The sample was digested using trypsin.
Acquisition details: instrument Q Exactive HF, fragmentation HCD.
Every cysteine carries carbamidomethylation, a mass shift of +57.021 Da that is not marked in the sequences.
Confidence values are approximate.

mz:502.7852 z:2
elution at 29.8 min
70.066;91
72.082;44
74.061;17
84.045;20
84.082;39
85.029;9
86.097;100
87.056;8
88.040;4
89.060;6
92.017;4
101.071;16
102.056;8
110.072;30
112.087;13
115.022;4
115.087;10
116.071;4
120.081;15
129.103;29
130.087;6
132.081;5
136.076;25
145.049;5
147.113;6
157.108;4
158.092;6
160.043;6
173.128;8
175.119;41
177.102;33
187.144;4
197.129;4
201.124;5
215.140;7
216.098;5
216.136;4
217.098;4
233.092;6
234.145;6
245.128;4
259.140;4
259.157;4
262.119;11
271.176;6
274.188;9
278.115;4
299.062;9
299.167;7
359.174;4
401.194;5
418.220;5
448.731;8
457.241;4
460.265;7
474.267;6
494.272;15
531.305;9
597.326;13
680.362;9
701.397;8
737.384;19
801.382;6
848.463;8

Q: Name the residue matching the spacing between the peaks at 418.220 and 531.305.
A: For a gap of 113.085, the match is leucine or isoleucine (L/I), with residue mass 113.084.

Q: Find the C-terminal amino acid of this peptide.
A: R, arginine.

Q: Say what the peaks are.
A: 175.119: y1 +R, 474.267: y4 +PTT, 701.397: y6 +NI, 848.463: y7 +F, 418.220: b3 +RFN, 531.305: b4 +I, 157.108: y1-H2O, 158.092: y1-NH3, 259.140: y2-NH3, 457.241: y4-NH3, 401.194: b3-NH3, 494.272: p-NH3 2+, 70.066: imm(P), 74.061: imm(T), 86.097: imm(L/I), 87.056: imm(N), 112.087: imm(R-NH3), 120.081: imm(F)

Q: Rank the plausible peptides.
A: RFNIPTTR
Assignment confidence: high

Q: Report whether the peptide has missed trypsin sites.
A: 1 missed, following R1.